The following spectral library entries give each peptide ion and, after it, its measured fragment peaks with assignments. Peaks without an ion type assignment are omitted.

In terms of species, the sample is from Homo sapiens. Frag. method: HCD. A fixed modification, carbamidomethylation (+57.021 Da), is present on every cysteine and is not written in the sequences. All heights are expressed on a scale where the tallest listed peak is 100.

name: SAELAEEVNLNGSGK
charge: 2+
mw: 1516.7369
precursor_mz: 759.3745
moz: [1117.543, 1100.533, 1046.507, 1029.490, 917.474, 788.429, 750.858, 689.357, 601.277, 575.314, 472.238, 462.233, 454.232, 401.204, 348.189, 288.120, 204.135, 159.077, 131.082, 129.103]
intensity: [92, 16, 100, 14, 43, 40, 11, 70, 19, 18, 12, 11, 18, 39, 20, 97, 13, 18, 8, 7]
ion: ["y11", "y11-NH3", "y10", "y10-NH3", "y9", "y8", "precursor-NH3²⁺", "y7", "b6", "y6", "b5", "y5", "b5-H2O", "b4", "y4", "b3", "y2", "b2", "a2", "y1-H2O"]
How sure: secure

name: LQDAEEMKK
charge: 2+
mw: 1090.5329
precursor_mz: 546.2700
moz: [978.460, 961.433, 850.397, 735.373, 664.332, 535.291, 489.731, 481.221, 480.727, 445.156, 406.251, 357.177, 275.208, 244.093, 242.150, 225.123, 214.154, 147.113, 130.087, 129.102, 104.053, 102.055, 101.071, 88.040, 86.097, 84.081, 84.045]
intensity: [10, 11, 74, 14, 4, 4, 13, 17, 13, 4, 5, 8, 10, 6, 31, 16, 4, 34, 13, 38, 25, 12, 20, 6, 100, 21, 19]
ion: ["y8", "y8-NH3", "y7", "y6", "y5", "y4", "y8²⁺", "y8-NH3²⁺", "y8-H2O²⁺", "internal-DAEE", "y3", "b3", "y2", "internal-QD", "b2", "b2-NH3", "a2", "y1", "y1-NH3", "y1-H2O", "immonium M", "immonium E", "immonium Q", "immonium D", "immonium L/I", "immonium K-NH3", "immonium E-H2O"]
How sure: probable

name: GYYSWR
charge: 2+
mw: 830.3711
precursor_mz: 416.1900
moz: [611.293, 594.271, 593.280, 448.230, 431.204, 361.198, 344.171, 274.119, 246.124, 221.092, 193.097, 175.119, 159.092, 158.093, 136.076]
intensity: [61, 7, 5, 29, 1, 8, 7, 3, 4, 4, 78, 19, 6, 4, 100]
ion: ["y4", "y4-NH3", "y4-H2O", "y3", "y3-NH3", "y2", "y2-NH3", "internal-SW", "internal-SW-CO", "b2", "a2", "y1", "immonium W", "y1-NH3", "immonium Y"]
How sure: probable

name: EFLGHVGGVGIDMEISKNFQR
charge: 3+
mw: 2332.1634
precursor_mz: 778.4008
moz: [1437.715, 1267.609, 1181.596, 1163.583, 1152.582, 1021.542, 953.484, 935.473, 896.461, 892.500, 878.451, 875.451, 825.917, 797.396, 762.391, 719.361, 692.384, 683.350, 665.339, 655.356, 634.309, 584.283, 576.795, 566.271, 564.288, 556.287, 450.245, 446.753, 390.212, 376.117, 308.172, 303.177, 294.156, 286.139, 277.118, 271.140, 261.090, 259.107, 249.123, 237.135, 229.118, 216.134, 214.119, 209.140, 201.123, 195.088, 175.119, 173.128, 171.113, 167.093, 143.118, 120.081]
intensity: [20, 66, 42, 16, 44, 66, 41, 28, 23, 100, 17, 29, 41, 23, 14, 24, 53, 42, 17, 21, 20, 53, 28, 29, 91, 40, 33, 20, 23, 15, 25, 16, 19, 28, 48, 21, 19, 15, 74, 16, 23, 18, 13, 16, 23, 42, 43, 19, 16, 18, 19, 24]
ion: ["y12", "y10", "b12", "b12-H2O", "y9", "y8", "b10", "b10-H2O", "b9", "y7", "b9-H2O", "y16²⁺", "y15²⁺", "b8", "y6-NH3", "y12²⁺", "y5", "b6", "b6-H2O", "a6", "y10²⁺", "b5", "y9²⁺", "b5-H2O", "y4", "a5", "y3", "y7²⁺", "y6²⁺", "internal-DME", "internal-LGH", "y2", "internal-GHV", "internal-GID", "b2", "internal-GGVG", "internal-ME", "b2-H2O", "a2", "internal-HV", "internal-ID", "internal-SK", "internal-VGG", "internal-HV-CO", "internal-IS", "internal-GH", "y1", "internal-IS-CO", "internal-LG", "internal-GH-CO", "internal-LG-CO", "immonium F"]
How sure: secure